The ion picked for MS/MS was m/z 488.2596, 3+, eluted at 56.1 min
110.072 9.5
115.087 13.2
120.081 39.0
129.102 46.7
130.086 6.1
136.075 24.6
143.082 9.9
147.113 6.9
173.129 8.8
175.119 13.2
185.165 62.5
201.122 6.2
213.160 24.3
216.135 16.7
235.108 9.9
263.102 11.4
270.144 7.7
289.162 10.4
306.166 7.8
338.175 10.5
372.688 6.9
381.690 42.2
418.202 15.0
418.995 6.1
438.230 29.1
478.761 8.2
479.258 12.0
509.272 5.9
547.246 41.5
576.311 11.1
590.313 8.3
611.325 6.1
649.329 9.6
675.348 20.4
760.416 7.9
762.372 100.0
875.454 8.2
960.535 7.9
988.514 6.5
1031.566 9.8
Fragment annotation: y1 +R 175.12 | y5 576.31 | y9 988.51 | b2 +FD 263.10 | a2 235.11 | imm. F 120.08
Best match: FDVIANQVGKTDR
Reliability: strong
Precursor mass error: -0.4 ppm
Source protein: Cystine ABC transporter (Substrate-binding lipoprotein) (BATR1942_20480, A0ABM5M4V6)
Residues: 106-118
Measured neutral mass: 1461.757 Da

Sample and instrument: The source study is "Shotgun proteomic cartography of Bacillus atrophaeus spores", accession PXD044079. The sample under study is from Bacillus atrophaeus ATCC 9372. Conditions of this sample: strain: ATCC 9372; material: spores; extract: SDS-PAGE single band, trypsin digest. The sample was digested using trypsin. MS/MS acquired on Q Exactive HF.